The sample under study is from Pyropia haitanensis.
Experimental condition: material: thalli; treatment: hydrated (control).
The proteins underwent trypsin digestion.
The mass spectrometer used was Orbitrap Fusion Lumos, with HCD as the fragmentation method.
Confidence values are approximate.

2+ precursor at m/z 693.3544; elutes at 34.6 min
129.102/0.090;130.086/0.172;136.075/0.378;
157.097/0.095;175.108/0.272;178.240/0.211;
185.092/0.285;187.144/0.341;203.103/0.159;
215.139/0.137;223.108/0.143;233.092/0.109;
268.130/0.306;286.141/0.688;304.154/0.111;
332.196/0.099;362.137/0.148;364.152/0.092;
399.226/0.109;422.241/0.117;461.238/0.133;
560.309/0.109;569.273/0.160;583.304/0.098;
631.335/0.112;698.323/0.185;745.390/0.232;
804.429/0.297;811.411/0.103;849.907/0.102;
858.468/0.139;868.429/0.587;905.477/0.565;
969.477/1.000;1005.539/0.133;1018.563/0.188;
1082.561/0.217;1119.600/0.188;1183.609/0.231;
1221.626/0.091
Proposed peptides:
1. TTTITGLEM(+15.99)FQK (confidence 0.99)
Modifications: oxidation on M9
Precursor mass error: +2.5 ppm
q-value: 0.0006
Ions assigned: y3 (422.241) | y4 (569.273) | y5 (698.323) | y6 (811.411) | y7 (868.429) | y8 (969.477) | y9 (1082.561) | y10 (1183.609) | b2 (203.103) | b3 (304.154) | y1-H2O (129.102) | y1-NH3 (130.086) | y7-CH4SO (804.429) | y8-CH4SO (905.477) | y9-CH4SO (1018.563) | y10-H2O++ (583.304) | b2-H2O (185.092) | b3-H2O (286.141) | b4-H2O (399.226) | a2 (175.108) | int(TI-CO) (187.144) | int(TI) (215.139)